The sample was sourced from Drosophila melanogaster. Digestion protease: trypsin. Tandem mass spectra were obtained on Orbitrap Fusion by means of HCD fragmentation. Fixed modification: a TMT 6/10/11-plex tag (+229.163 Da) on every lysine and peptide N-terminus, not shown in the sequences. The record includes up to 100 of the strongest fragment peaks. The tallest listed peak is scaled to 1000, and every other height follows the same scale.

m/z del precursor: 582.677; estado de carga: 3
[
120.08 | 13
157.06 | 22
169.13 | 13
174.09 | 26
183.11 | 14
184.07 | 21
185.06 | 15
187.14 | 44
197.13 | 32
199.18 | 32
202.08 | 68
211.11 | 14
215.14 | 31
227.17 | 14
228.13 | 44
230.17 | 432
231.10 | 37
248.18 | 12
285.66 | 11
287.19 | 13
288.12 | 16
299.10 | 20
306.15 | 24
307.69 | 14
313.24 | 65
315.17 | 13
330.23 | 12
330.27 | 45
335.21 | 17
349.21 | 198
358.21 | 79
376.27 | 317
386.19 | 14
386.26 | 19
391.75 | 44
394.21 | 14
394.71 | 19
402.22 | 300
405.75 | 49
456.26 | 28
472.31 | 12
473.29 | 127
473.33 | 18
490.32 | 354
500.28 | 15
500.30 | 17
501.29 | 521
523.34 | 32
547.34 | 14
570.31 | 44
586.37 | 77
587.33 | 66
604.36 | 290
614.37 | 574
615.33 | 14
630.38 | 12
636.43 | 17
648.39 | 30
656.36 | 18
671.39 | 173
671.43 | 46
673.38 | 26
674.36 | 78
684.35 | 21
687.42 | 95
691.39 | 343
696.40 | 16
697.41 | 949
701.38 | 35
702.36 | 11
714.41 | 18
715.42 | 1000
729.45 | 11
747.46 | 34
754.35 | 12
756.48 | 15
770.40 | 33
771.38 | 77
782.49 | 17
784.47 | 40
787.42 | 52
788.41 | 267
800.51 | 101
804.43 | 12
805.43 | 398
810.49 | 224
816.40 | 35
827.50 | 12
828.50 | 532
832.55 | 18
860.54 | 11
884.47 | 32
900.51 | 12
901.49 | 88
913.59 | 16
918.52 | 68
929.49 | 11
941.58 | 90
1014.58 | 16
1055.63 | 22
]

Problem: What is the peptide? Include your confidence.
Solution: GDVLTLLNSNNK
Estimated confidence: confident, 99%
Also possible: none in contention

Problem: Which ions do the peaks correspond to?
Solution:
715.42: b_5
697.41: b_5-H2O
614.37: b_4
828.50: b_6
501.29: b_3
230.17: tag ion
805.43: y_5
490.32: y_2
691.39: y_4
376.27: y_1
402.22: b_2
604.36: y_3
788.41: y_5-NH3
810.49: b_6-H2O
473.29: a_3
800.51: a_6
687.42: a_5
941.58: b_7
901.49: y_6-NH3
674.36: y_4-NH3
586.37: a_4
202.08: internal-NS
918.52: y_6
587.33: y_3-NH3
787.42: y_5-H2O
187.14: internal-LT-CO
228.13: internal-LN
199.18: internal-LL-CO
197.13: internal-LT-H2O
215.14: internal-LT
174.09: internal-NS-CO
673.38: y_4-H2O
1055.63: b_8
184.07: internal-NS-H2O
394.71: y_5-NH3 2+
913.59: a_7
1014.58: y_7-NH3
227.17: internal-LL
394.21: y_5-H2O 2+
287.19: b_1
315.17: internal-LNS
472.31: y_2-H2O
900.51: y_6-H2O

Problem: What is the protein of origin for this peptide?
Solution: Spectrin alpha chain (alpha-Spec, P13395), residues 994 to 1005.

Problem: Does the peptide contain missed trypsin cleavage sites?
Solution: No.